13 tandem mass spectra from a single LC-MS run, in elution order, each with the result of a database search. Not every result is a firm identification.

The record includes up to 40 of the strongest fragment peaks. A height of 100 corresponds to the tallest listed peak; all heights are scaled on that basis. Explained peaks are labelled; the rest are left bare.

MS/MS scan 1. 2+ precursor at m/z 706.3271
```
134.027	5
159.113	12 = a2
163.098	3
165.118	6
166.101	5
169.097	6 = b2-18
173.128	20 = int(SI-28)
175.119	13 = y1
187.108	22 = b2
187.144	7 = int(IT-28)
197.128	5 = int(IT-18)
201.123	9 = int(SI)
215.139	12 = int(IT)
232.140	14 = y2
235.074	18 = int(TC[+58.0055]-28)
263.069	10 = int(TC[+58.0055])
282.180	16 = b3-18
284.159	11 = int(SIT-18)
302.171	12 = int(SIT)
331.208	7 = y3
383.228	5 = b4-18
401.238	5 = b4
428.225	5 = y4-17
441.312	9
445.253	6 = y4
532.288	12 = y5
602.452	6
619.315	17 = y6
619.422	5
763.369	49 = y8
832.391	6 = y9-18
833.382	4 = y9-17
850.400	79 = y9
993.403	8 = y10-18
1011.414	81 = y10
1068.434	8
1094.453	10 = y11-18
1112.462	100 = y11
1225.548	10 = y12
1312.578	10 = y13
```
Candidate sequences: {"VSITC[+58.0055]SGSSSNVGR": 0.90}

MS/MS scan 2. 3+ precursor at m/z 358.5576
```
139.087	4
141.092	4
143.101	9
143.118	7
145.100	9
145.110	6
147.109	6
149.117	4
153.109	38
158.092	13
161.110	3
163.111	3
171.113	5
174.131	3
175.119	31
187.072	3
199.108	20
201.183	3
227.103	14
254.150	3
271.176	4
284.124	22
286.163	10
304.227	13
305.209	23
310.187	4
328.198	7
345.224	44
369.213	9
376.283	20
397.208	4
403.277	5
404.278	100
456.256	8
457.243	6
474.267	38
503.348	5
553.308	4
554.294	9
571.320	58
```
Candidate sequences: no reliable match

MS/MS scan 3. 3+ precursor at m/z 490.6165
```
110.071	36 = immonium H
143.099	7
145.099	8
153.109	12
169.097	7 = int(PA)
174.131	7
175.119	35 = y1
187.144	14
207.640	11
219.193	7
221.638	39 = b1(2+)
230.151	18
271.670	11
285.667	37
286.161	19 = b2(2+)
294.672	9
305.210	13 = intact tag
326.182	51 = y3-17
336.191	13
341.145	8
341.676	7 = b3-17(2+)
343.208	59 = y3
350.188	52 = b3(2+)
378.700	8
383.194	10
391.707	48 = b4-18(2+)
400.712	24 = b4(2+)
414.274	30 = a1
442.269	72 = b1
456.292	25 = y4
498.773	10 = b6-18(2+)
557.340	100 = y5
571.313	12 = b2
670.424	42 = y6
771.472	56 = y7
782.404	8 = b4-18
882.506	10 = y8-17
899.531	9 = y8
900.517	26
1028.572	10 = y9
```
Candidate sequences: {"(itraq8)-HQ(deam)QTITIPAR": 0.95, "(itraq8)-HQQ(deam)TITIPAR": 0.05}
Elemental formula: C57[13C]7H108N19[15N]O19; Monoisotopic mass: 1468.8305 Da; Bonds covered: 8 of 9

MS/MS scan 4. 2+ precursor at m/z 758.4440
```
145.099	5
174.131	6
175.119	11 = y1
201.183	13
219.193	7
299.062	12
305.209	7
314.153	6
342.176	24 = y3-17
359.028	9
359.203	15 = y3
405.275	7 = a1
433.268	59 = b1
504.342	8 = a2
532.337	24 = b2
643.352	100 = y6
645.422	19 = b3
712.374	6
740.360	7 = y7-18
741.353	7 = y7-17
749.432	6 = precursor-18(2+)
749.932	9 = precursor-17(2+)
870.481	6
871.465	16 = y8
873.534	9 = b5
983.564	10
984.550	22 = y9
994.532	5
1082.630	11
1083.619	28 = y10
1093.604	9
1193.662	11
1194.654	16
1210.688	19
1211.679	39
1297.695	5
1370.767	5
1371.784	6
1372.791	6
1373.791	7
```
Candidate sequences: {"(itraq8)-QVLLN(deam)GVQPSR": 0.99}
Elemental formula: C59[13C]7H114N19[15N]O20; Monoisotopic mass: 1514.8723 Da; Bonds covered: 6 of 10

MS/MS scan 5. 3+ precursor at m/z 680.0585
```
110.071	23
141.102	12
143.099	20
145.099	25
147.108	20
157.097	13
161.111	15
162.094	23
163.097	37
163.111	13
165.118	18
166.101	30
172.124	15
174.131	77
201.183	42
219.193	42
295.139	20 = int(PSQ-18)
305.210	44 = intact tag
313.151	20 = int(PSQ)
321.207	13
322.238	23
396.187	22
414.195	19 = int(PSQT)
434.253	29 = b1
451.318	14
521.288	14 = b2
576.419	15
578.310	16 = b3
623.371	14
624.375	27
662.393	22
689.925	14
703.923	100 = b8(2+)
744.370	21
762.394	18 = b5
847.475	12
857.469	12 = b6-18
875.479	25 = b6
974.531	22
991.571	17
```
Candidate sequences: {"(itraq8)-ESGPSLVK(itraq8)PSQTLS": 0.99}
Elemental formula: C75[13C]14H152N22[15N]2O29; Monoisotopic mass: 2037.1567 Da; Bonds covered: 6 of 13

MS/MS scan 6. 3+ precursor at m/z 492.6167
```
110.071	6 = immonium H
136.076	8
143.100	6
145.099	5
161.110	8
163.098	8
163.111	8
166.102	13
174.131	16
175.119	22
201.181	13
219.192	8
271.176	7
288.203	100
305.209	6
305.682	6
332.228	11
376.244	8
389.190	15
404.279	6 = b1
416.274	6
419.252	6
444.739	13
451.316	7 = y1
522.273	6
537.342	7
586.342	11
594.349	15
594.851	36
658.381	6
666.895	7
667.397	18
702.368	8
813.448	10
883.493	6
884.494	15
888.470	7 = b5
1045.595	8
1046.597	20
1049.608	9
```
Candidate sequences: {"(itraq8)-VFTVDHK(itraq8) with a sodium ion in place of a proton (+21.982 Da); the site is not settled": 0.30}

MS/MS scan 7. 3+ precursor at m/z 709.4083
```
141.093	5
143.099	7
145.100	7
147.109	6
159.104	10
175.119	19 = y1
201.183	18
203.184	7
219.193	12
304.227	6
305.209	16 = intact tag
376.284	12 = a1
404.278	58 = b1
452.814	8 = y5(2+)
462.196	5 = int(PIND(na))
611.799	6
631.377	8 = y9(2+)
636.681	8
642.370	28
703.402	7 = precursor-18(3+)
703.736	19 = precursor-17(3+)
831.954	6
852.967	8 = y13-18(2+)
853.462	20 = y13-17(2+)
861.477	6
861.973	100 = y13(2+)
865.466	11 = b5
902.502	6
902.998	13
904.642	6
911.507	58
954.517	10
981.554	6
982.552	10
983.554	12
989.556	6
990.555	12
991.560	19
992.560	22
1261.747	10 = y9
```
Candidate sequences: {"(itraq8)-VPINDGNGEAILK(itraq8)R with a sodium ion in place of a proton (+21.982 Da); the site is not settled": 0.40}

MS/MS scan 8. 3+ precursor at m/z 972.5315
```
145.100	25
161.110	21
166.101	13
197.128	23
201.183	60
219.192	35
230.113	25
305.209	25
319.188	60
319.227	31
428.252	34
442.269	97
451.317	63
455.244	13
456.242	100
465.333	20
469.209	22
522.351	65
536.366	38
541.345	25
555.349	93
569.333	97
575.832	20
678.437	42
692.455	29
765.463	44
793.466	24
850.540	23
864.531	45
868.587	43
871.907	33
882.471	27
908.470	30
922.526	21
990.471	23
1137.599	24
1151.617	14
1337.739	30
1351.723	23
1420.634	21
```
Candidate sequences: unidentified

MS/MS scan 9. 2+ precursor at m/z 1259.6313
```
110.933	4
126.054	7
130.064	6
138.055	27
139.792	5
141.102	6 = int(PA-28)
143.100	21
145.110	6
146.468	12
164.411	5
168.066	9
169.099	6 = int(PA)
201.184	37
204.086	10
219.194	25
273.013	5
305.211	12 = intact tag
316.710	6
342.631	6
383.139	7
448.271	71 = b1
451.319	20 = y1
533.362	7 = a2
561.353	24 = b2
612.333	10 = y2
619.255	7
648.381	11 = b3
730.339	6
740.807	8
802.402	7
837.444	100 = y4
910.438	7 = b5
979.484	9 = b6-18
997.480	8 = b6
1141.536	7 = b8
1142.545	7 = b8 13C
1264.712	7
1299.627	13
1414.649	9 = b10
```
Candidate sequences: {"[+304.2054]-E[+14.0157]LSC[+58.0055]TSSGWSPAVPQC[+58.0055]K[+304.2054]": 0.40}

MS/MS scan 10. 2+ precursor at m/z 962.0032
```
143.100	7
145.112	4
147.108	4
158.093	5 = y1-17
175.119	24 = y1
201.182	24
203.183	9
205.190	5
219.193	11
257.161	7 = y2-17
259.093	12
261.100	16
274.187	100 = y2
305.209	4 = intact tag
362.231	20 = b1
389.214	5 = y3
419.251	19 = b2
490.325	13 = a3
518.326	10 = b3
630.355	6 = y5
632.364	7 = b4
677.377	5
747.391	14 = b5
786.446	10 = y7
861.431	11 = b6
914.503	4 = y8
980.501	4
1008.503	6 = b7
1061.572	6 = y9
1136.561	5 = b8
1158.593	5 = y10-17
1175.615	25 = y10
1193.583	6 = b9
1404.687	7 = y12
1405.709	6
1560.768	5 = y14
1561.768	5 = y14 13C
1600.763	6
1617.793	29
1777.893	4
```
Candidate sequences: {"(itraq8)-GGVNDNFQGVLQN(deam)VR selected as M+1": 0.90}
Elemental formula: C75[13C]7H132N25[15N]O27; Monoisotopic mass: 1920.9960 Da; Bonds covered: 13 of 14

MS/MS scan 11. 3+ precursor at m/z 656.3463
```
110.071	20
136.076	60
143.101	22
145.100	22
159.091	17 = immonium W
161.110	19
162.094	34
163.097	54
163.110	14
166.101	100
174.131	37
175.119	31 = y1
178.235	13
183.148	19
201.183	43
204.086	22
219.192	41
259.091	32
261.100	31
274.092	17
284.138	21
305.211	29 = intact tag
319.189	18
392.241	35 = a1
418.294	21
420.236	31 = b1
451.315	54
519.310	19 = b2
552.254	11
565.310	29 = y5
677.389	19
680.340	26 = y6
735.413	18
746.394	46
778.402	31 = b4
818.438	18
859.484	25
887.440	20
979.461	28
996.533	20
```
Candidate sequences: {"(itraq8)-DVW(ox)GIEGPIDAAFTR": 0.40}

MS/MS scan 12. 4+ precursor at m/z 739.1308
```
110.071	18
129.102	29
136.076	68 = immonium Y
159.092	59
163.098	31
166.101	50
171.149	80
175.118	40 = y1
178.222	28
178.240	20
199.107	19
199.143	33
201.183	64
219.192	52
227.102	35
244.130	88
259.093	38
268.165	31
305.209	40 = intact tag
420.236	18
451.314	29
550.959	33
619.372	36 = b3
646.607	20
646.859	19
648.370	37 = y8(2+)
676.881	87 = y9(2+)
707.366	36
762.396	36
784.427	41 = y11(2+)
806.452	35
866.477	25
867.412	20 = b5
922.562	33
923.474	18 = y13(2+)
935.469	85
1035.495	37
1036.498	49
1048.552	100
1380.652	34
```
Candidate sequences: {"K[+304.2054]ADSC[+58.0055]QLDYSQGPC[+58.0055]LGLFK[+304.2054]R": 0.85}

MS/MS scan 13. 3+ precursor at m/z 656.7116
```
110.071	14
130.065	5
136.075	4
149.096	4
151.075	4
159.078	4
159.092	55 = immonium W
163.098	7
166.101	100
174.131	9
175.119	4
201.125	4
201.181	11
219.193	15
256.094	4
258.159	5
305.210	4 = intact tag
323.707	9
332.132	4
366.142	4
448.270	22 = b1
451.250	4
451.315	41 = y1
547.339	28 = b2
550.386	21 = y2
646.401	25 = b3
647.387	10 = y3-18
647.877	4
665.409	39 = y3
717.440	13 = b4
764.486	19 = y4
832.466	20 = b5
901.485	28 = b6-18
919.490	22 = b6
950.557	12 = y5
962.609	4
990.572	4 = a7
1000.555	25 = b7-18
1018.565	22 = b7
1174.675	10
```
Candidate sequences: {"(itraq8)-E(me)VVADSVWVDVK(itraq8)": 0.90}
Elemental formula: C76[13C]14H146N20[15N]2O26; Monoisotopic mass: 1967.1189 Da; Bonds covered: 11 of 11

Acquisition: Sample source (organism): Bos taurus. Serum depleted of abundant proteins (ProteoMiner), trypsin digested, iTRAQ 8-plex labelled, pooled, high-pH reversed-phase fractionated; nanoLC C18 on Orbitrap Fusion Lumos, positive DDA. Experimental condition: material: serum; extract: abundant protein depletion (ProteoMiner), tryptic peptides. The proteins underwent trypsin digestion. The fragments were produced by HCD.